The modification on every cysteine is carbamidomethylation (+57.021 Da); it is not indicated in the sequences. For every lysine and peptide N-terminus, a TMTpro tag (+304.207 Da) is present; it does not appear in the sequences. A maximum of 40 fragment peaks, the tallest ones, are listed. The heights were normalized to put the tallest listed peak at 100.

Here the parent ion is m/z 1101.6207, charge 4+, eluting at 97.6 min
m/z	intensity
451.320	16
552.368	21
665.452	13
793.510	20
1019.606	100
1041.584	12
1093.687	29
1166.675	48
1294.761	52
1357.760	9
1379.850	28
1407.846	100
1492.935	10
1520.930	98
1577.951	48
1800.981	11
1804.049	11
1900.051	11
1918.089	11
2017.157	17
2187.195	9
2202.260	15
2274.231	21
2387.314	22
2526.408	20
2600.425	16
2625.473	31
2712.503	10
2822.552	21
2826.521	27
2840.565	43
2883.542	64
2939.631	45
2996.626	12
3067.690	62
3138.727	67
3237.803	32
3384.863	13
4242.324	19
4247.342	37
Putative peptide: not identified
Neutral mass: 4402.454 Da

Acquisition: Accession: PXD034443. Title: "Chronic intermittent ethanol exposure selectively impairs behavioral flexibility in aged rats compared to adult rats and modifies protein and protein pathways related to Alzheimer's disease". Organism: Rattus norvegicus. Digestion protease: trypsin. Run on Q Exactive HF.